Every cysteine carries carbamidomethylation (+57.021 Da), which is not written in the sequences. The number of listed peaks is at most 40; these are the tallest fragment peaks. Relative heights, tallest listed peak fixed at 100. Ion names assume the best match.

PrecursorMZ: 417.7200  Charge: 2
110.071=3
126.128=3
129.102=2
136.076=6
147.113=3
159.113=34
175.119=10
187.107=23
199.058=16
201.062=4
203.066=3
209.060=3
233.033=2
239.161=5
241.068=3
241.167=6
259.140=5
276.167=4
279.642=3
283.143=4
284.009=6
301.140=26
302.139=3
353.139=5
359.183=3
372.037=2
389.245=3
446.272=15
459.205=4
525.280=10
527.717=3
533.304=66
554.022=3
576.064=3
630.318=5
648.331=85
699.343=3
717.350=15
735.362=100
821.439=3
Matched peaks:
  175.12 y1+
  276.17 y2+
  446.27 y4+
  533.30 y5+
  648.33 y6+
  735.36 y7+
  187.11 b2+
  259.14 y2-NH3+
  630.32 y6-H2O+
  717.35 y7-H2O+
  359.18 y7-H2O++
  159.11 a2+
  203.07 int. SN(+0.98)
Proposed peptide: VSN(+0.98)SGITR - 0.99
Modified residues: deamidation on N3 | Mass error: +1.4 ppm | Intensity explained: 73% | Bonds covered: 6 of 7 | Protein match: T-complex protein 1 subunit delta (CCT4, P50991) | Location: 233-240

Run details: Organism: Homo sapiens. Digested with trypsin. MS/MS fragmentation: HCD.